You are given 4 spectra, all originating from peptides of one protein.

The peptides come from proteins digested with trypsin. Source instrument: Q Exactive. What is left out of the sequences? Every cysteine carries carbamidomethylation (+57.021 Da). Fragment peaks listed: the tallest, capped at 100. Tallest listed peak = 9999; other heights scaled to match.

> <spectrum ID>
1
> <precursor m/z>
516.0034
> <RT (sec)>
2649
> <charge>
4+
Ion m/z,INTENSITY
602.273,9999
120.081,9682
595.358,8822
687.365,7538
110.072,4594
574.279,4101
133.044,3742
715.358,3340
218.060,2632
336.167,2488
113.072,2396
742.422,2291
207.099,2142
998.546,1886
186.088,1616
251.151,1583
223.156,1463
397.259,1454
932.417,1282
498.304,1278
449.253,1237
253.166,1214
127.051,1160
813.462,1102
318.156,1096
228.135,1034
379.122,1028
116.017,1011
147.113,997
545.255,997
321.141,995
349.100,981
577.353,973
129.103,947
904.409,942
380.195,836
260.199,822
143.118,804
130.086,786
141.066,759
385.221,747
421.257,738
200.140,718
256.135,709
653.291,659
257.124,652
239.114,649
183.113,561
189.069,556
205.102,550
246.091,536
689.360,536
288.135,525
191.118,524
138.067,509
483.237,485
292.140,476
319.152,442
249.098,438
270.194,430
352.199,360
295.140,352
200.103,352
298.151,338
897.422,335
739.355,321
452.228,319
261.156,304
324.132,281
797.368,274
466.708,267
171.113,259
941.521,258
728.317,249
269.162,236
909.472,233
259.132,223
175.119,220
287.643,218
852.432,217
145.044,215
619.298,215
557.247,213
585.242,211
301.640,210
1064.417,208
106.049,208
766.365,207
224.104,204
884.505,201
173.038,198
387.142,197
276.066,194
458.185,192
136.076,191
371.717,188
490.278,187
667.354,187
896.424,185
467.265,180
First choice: IRDCGICGMGGAAFPTHIK
ID confidence: near certain
Competing matches: none in contention
Fragment assignments: y1+ (147.113), y2+ (260.199), y3+ (397.259), y4+ (498.304), y5+ (595.358), y6+ (742.422), y6++ (371.717), y7+ (813.462), y8+ (884.505), y9+ (941.521), y10+ (998.546), b2+ (270.194), b3+ (385.221), b4+ (545.255), b5+ (602.273), b5++ (301.640), b6+ (715.358), b8+ (932.417), b8++ (466.708), y1-H2O+ (129.103), y1-NH3+ (130.086), y5-H2O+ (577.353), b2-NH3+ (253.166), b5-NH3+ (585.242), a5+ (574.279), a6+ (687.365), a8+ (904.409), internal-GI-CO (143.118), internal-GI (171.113), internal-GGA (186.088), internal-GM (189.069), internal-GAA (200.103), internal-CG (218.060), internal-HI-CO (223.156), internal-TH (239.114), internal-GMG (246.091), internal-HI (251.151), internal-GGAA (257.124), internal-DC (276.066), internal-PTH-H2O (318.156), internal-PTH (336.167), internal-CGM (349.100), internal-THI (352.199), internal-PTHI (449.253), internal-FPTH (483.237), immonium H (110.072), immonium F (120.081), immonium C(cam) (133.044)

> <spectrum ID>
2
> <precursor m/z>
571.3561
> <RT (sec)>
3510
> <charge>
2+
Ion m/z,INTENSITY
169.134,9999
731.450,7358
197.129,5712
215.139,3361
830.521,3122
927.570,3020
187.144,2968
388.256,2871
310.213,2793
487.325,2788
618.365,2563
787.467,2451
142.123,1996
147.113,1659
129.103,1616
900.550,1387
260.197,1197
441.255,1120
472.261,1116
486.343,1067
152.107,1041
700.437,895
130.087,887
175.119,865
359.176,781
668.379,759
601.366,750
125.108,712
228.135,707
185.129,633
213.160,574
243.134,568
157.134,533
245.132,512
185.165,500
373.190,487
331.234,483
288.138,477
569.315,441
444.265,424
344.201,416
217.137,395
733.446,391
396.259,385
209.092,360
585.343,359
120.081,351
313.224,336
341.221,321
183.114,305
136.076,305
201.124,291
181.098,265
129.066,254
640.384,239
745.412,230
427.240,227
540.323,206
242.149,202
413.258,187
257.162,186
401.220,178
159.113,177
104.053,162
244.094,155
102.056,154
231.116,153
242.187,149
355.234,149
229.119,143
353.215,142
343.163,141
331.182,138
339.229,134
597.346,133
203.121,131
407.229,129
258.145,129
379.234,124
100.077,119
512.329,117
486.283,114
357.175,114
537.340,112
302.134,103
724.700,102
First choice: LTPVLMVGALK
ID confidence: near certain
Competing matches: none in contention
Fragment assignments: y1+ (147.113), y2+ (260.197), y3+ (331.234), y4+ (388.256), y5+ (487.325), y6+ (618.365), y7+ (731.450), y8+ (830.521), y9+ (927.570), b2+ (215.139), y1-H2O+ (129.103), y1-NH3+ (130.087), y2-H2O+ (242.187), y3-H2O+ (313.224), b2-H2O+ (197.129), a2+ (187.144), internal-GA (129.066), internal-AL-CO (157.134), internal-AL (185.129), internal-VL-CO (185.165), internal-MV-CO (203.121), internal-VL (213.160), internal-LM-CO (217.137), internal-VGA (228.135), internal-MV (231.116), internal-GAL (242.149), internal-LM (245.132), internal-MVG (288.138), internal-PVL (310.213), internal-VGAL (341.221), internal-VLM (344.201), internal-MVGA (359.176), internal-LMVG (401.220), internal-PVLM (441.255), internal-PVLMV (540.323), internal-PVLMVG (597.346), immonium M (104.053)
Probable co-eluting peptide: EIISVDLVVR (2+, m/z 571.84): y1+ (175.119), b2+ (243.134), y4+ (486.343), y5+ (601.366), y6+ (700.437), y7+ (787.467), y8+ (900.550)

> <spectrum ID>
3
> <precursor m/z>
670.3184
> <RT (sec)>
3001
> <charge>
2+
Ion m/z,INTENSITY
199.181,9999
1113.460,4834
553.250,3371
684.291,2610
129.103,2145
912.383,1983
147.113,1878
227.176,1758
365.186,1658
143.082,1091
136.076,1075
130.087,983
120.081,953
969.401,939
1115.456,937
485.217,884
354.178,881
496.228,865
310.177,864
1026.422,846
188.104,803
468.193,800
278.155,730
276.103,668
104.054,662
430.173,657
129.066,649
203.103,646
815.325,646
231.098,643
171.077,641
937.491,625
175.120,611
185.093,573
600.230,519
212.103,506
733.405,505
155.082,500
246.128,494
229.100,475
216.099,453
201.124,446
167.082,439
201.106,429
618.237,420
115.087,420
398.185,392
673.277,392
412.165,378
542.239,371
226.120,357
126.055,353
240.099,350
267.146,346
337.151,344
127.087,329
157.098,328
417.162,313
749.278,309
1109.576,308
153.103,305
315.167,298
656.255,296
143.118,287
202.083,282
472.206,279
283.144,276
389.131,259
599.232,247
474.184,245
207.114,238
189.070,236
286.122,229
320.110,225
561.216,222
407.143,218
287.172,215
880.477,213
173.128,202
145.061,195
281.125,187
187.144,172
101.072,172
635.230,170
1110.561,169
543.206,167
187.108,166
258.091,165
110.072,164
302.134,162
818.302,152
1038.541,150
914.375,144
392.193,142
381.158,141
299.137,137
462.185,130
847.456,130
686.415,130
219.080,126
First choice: IISGGPMMGMSMK
ID confidence: near certain
Competing matches: none in contention
Fragment assignments: y1+ (147.113), y2+ (278.155), y3+ (365.186), y4+ (496.228), y5+ (553.250), y6+ (684.291), y7+ (815.325), y8+ (912.383), y9+ (969.401), y10+ (1026.422), y11+ (1113.460), b2+ (227.176), y1-H2O+ (129.103), y1-NH3+ (130.087), a2+ (199.181), internal-GP-CO (127.087), internal-SG (145.061), internal-GP (155.082), internal-IS-CO (173.128), internal-MG (189.070), internal-PM-CO (201.106), internal-IS (201.124), internal-SGG (202.083), internal-GGP (212.103), internal-MS (219.080), internal-PM (229.100), internal-GMS-H2O (258.091), internal-GMS (276.103), internal-GPM (286.122), internal-SGGP (299.137), internal-ISGG (315.167), internal-MMG (320.110), internal-MGMS (407.143), internal-GPMM (417.162), immonium M (104.054)
Probable co-eluting peptide: TEATGFGVAVTMR (2+, m/z 670.34): y1+ (175.120), b2+ (231.098), b3+ (302.134), y7+ (733.405), y8+ (880.477), y9+ (937.491), y10+ (1038.541), y11+ (1109.576)

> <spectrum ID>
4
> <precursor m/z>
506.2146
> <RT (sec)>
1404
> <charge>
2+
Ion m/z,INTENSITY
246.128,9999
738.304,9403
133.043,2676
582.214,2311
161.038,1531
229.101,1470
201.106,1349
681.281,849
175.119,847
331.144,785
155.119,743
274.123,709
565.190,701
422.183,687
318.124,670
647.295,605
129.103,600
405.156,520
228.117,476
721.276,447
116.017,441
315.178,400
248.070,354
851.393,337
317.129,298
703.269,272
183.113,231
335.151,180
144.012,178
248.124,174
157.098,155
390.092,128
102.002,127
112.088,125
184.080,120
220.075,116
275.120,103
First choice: CIGVCSCR
ID confidence: near certain
Competing matches: none in contention
Fragment assignments: y1+ (175.119), y2+ (335.151), y3+ (422.183), y4+ (582.214), y5+ (681.281), y6+ (738.304), y7+ (851.393), b2+ (274.123), b3+ (331.144), y2-NH3+ (318.124), y3-NH3+ (405.156), y4-NH3+ (565.190), y6-NH3+ (721.276), a1+ (133.043), a2+ (246.128), internal-GV-CO (129.103), internal-GV (157.098), internal-CS-CO (220.075), internal-CS (248.070), internal-GVC (317.129), immonium R-NH3 (112.088)

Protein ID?
Ion-translocating oxidoreductase complex subunit C (rnfC, A0A0B7GX01, Treponema phagedenis).

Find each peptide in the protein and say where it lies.
IRDCGICGMGGAAFPTHIK (127-145), IISGGPMMGMSMK (333-345), CIGVCSCR (380-387), LTPVLMVGALK (388-398).

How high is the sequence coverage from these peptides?
Residue count: 51 covered of 473 total (11%).